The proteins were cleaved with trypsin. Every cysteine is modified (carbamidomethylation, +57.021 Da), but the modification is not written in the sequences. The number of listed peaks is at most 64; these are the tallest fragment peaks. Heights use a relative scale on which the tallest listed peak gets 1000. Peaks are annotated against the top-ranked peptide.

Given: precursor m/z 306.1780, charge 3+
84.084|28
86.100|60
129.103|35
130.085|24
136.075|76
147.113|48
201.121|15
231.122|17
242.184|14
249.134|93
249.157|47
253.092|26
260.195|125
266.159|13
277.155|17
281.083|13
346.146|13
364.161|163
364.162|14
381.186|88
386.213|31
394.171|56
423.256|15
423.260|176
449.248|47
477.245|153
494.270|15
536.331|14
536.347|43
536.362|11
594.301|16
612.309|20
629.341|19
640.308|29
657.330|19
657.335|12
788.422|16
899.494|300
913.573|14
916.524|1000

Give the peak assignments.
129.103 y(1)-H2O+, 130.085 y(1)-NH3+, 136.075 Imm-Y, 147.113 y(1)+, 242.184 y(2)-H2O+, 249.134 b(2)-NH3+, 260.195 y(2)+, 266.159 b(2)+, 364.161 b(3)-NH3+, 381.186 b(3)+, 423.260 y(3)+, 477.245 b(4)-NH3+, 494.270 b(4)+, 536.347 y(4)+, 629.341 a(5)+, 640.308 b(5)-NH3+, 657.335 b(5)+, 788.422 y(6)+, 916.524 p+

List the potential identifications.
KHDLYIK - high

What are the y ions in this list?
y1, y2, y3, y4 and y6.

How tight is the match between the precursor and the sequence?
Calculation gives m/z 306.1799, hence an error of -6.1 ppm.

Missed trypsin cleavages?
1: after K1.